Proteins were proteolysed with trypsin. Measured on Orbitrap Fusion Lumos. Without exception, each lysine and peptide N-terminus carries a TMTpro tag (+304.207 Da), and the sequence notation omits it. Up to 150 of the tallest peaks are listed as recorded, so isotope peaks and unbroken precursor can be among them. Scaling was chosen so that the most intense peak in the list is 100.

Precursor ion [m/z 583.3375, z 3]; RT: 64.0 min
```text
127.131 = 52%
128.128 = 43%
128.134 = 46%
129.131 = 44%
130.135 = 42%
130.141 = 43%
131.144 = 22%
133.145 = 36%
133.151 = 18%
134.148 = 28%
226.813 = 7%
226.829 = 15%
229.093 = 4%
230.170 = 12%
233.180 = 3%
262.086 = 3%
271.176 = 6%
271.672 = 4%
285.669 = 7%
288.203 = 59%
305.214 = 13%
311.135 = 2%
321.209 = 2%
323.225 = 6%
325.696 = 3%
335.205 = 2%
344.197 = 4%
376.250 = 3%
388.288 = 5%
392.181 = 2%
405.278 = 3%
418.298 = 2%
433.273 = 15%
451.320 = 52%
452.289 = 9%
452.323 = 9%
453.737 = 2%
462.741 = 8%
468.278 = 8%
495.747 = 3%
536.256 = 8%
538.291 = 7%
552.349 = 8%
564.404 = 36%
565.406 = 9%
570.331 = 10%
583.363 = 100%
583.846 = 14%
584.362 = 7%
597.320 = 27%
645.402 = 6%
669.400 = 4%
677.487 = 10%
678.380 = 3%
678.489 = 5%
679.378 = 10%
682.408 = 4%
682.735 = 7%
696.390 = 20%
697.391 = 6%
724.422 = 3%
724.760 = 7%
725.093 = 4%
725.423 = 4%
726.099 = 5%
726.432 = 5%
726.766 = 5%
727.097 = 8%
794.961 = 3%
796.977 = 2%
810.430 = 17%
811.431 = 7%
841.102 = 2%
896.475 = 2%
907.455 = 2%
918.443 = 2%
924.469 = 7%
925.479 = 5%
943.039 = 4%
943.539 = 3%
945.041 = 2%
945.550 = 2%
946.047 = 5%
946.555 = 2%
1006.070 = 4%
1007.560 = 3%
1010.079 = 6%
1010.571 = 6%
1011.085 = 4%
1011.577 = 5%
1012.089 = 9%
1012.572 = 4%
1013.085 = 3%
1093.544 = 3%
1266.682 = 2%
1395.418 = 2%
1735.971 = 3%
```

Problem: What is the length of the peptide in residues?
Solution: It contains 9 residues.

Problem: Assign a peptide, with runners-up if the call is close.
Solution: YEVNNM(ox)LLK - 0.99

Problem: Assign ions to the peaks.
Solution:
  451.320 y1
  564.404 y2
  677.487 y3
  468.278 b1
  597.320 b2
  696.390 b3
  810.430 b4
  924.469 b5
  678.380 b3-H2O
  907.455 b5-NH3
  896.475 a5
  305.214 whole tag
  127.131 reporter
  128.128 reporter
  128.134 reporter
  129.131 reporter
  130.135 reporter
  130.141 reporter
  131.144 reporter
  133.145 reporter
  133.151 reporter
  134.148 reporter
  452.323 y1 isotope
  565.406 y2 isotope
  678.489 y3 isotope
  697.391 b3 isotope
  811.431 b4 isotope
  925.479 b5 isotope

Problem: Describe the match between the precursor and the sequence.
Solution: With a calculated m/z of 583.3351, the error comes to +4.1 ppm.

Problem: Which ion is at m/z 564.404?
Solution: What appears at m/z 564.404 is y2, namely the last 2 residues (LK), charge 1+.

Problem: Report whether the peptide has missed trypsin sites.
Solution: Zero.